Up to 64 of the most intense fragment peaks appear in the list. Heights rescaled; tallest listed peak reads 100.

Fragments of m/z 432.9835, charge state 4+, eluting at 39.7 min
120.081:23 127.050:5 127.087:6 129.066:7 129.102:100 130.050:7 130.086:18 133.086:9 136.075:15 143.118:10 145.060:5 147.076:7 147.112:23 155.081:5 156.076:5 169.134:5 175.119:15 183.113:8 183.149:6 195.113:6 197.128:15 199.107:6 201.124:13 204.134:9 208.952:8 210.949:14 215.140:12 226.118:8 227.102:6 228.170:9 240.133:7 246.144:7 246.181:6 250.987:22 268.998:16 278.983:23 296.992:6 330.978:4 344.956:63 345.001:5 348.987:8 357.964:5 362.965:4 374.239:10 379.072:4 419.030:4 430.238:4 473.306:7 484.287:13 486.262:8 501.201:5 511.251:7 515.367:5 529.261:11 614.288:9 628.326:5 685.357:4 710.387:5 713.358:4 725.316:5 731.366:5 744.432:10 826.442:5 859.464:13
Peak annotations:
129.10	y1-H2O+
130.09	y1-NH3+
145.06	a2+
147.11	y1+
228.17	y2-H2O+
246.18	y2+
430.24	y7++
511.25	b5-H2O+
515.37	y4+
529.26	b5+
628.33	b6+
744.43	y6+
859.46	y7+
Likeliest peptide: DGVKEVEIDNDRIVK
Probability correct: 0.99
Mods: none | Elemental formula: C73H125N21O27 | Theoretical neutral mass: 1727.9054 Da | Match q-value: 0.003

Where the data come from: Sample details: material: conidial surface peptides (trypsin shaving); medium: potato dextrose agar. The protein sample was treated with trypsin for digestion. Instrument for these spectra: Q Exactive HF.